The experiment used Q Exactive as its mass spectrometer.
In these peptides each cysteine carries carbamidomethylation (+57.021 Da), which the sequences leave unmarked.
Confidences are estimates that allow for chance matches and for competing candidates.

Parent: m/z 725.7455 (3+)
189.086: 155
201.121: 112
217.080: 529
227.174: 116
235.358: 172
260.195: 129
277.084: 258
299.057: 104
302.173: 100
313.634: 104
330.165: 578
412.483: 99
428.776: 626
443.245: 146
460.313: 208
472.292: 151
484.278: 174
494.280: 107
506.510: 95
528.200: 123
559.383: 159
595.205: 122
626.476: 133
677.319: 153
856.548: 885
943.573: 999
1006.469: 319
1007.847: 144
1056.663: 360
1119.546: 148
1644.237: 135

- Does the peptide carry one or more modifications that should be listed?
  Yes, list oxidation on M9.

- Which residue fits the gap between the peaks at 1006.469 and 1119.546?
  Taking the difference yields 113.077, in agreement with leucine or isoleucine (L/I), residue mass 113.084.

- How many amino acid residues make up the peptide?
  A total of 20 residues.

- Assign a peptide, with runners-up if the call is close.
  TDLLSSLEM[Oxidation]ILSPTVVSILK
P(correct): 0.99

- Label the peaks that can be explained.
  189.086 a2, 201.121 internal LS, 217.080 b2, 227.174 internal LL, 260.195 y2, 277.084 internal EM[Oxidation], 302.173 a3, 330.165 b3, 428.776 y8^2, 443.245 b4, 460.313 y4, 472.292 y9^2, 484.278 internal PTVVS, 559.383 y5, 856.548 y8, 943.573 y9, 1006.469 b9, 1056.663 y10, 1119.546 b10

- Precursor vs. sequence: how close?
  Compared with the calculated m/z (725.7446), the error amounts to +1.2 ppm.

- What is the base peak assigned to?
  That's y9 at m/z 943.573, in other words the last 9 residues (SPTVVSILK), charge 1+.

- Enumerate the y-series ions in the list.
  y2, y4, y5, y8, y9 and y10.